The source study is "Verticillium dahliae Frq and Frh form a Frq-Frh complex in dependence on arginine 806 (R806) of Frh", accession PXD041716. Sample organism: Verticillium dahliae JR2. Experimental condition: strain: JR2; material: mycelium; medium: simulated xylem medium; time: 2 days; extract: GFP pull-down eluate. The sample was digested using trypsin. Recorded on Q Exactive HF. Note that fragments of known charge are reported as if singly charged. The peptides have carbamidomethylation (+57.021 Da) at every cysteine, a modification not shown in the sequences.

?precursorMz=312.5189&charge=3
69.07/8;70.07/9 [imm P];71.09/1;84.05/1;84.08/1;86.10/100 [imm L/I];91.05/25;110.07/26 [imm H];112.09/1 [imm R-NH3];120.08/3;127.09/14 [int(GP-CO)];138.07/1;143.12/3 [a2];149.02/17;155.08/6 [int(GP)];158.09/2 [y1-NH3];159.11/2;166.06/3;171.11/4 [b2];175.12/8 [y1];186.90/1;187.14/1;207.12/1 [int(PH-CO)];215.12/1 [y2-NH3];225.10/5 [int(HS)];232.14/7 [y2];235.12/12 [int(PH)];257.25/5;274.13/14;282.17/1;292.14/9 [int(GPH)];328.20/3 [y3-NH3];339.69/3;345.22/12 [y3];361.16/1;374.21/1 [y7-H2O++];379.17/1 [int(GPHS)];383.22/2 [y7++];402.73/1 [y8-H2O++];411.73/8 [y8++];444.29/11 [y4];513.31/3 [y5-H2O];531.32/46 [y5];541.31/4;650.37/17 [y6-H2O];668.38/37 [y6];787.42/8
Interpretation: IGPHSVIGR
Assignment confidence: high
Modifications: none
Chemical formula: C41H70N14O11
Theoretical neutral mass: 934.5348 Da
Error: +0.0 ppm
Explained intensity: 77%
Backbone bonds with an ion: 8 of 8
Taxon: Verticillium dahliae
Measured neutral mass: 934.535 Da